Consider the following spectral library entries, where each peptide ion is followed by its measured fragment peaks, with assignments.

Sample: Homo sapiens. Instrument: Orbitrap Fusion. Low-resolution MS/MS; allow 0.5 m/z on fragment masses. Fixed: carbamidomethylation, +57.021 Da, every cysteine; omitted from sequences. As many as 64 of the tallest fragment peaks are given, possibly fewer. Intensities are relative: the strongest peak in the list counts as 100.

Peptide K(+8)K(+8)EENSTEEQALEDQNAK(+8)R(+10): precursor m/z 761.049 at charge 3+
185.09	36	y1+
239.16	20	?
392.26	18	y3+
496.26	16	y8++
554.98	26	?
586.81	15	?
595.72	15	y10++
601.42	27	b10-H2O++
610.40	34	b10++
614.05	19	?
617.33	19	y5-NH3+ or a5+
634.37	44	y5+
636.65	15	?
644.51	16	?
645.76	36	b11++
655.20	58	?
657.92	26	?
678.49	19	?
679.47	16	?
696.71	16	?
704.45	19	?
713.04	20	?
715.82	23	y12-H2O++ or y18+++
719.74	15	?
722.71	17	?
725.12	22	y12++
729.16	36	?
731.25	16	?
733.56	63	?
734.17	15	?
743.33	20	?
744.48	38	?
745.25	17	?
746.80	32	?
749.45	84	y6+
750.31	48	y6+ isotope
752.06	34	?
755.51	26	?
756.38	19	?
860.47	24	y7-H2O+
861.40	22	?
868.45	19	?
869.39	36	?
876.41	17	y15++
877.30	16	?
878.40	100	y7+
879.33	37	y7+ isotope
940.53	26	y16++
957.23	15	?
962.38	23	b8+
963.33	17	b8+ isotope
991.47	70	y8+
992.47	37	y8+ isotope
1026.44	17	?
1027.50	26	?
1028.45	20	?
1062.54	58	y9+
1063.53	30	y9+ isotope
1064.58	23	?
1073.22	30	y18++
1091.45	19	b9+
1190.56	18	y10+
1219.47	24	b10+
1255.49	22	?
Confidence: 0.99

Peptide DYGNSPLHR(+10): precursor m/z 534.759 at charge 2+
110.10	14	H immonium
120.11	7	?
129.09	6	?
133.15	4	?
136.09	20	Y immonium
137.05	5	?
167.08	3	y1-H2O+
172.07	5	?
184.11	3	?
185.14	29	y1+
187.11	3	?
191.01	3	?
202.07	4	?
206.09	4	?
207.14	3	?
210.17	4	?
223.16	5	?
233.14	4	?
241.07	3	?
251.07	100	a2+
252.06	16	?
259.13	6	?
266.67	6	?
279.09	11	b2+
280.14	4	?
301.20	4	?
304.16	6	y2-H2O+
321.23	3	?
322.20	15	y2+
332.27	5	?
336.14	5	b3+
337.17	3	?
338.24	3	?
350.25	5	?
358.67	5	?
387.25	7	?
395.95	7	?
401.21	5	?
419.23	18	?
420.26	4	?
435.34	6	y3+
468.70	5	?
477.36	5	?
514.30	4	?
518.32	4	?
532.38	41	y4+
559.35	3	?
589.35	9	?
590.33	4	?
601.35	5	y5-H2O+
609.25	3	?
619.32	22	y5+
620.31	6	y5+ isotope
716.40	5	y6-NH3+
722.31	3	?
723.38	3	?
733.38	12	y6+
734.49	5	y6+ isotope
772.48	5	y7-H2O+
773.40	12	y7-NH3+
774.37	4	y7-NH3+ isotope
789.49	4	?
790.43	57	y7+
791.43	21	y7+ isotope
Confidence: 0.99